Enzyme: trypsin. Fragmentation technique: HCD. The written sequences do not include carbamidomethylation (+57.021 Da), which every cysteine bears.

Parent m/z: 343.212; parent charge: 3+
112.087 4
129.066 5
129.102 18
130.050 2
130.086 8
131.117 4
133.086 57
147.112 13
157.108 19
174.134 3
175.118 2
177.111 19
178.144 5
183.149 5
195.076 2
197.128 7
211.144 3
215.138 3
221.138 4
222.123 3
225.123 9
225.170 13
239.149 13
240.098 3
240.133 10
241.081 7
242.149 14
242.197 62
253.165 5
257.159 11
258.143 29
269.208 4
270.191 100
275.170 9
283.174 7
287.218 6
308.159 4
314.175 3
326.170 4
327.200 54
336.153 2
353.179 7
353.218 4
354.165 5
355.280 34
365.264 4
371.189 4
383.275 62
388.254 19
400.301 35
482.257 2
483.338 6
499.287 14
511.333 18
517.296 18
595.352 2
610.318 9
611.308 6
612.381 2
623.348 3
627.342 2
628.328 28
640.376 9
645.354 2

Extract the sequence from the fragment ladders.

The precursor at m/z 343.212 with charge 3+ has a neutral mass of 1026.614 Da.

y series, C-terminal end first, starting from the mass of water plus a proton (19.018):
y1 147.112: +128.094 = K
y2 275.170: +128.058 = Q
y3 388.254: +113.084 = L/I
y4 517.296: +129.042 = E
y5 645.354: +128.058 = Q
How far from the last y ion to MH+? 382.27 = a gap, left open

The b-ion series, read from the N-terminus, with a start of 1.007 (one proton):
b2 270.191: +269.184 = tentatively L/I + R, order unknown
b3 383.275: +113.084 = L/I
b4 511.333: +128.058 = Q
b5 640.376: +129.043 = E
Remainder from the last b ion to MH+ minus water: 369.23 = a gap, left open

These steps get as far as (269.184 Da)LQELQK, leaving the gaps open. L = Leu or Ile.

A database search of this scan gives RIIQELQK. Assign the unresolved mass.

RI weighs 269.185, for the gap of 269.184.
Whole peptide: calculated 1026.619 Da, measured 1026.614.

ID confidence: near certain
Fragment assignments: 270.191 b2, 383.275 b3, 242.197 a2, 355.280 a3, 258.143 y2-NH3, 628.328 y5-NH3, 388.254 y3, 517.296 y4, 511.333 b4, 129.102 y1-H2O, 499.287 y4-H2O, 242.149 internal-IQ, 147.112 y1, 257.159 y2-H2O, 640.376 b5, 275.170 y2, 130.086 y1-NH3, 353.179 internal-IQE-H2O, 483.338 a4, 253.165 b2-NH3, 365.264 b3-H2O, 371.189 internal-IQE, 112.087 Imm-R-NH3, 314.175 y5-H2O²⁺, 623.348 b5-NH3, 612.381 a5, 627.342 y5-H2O, 645.354 y5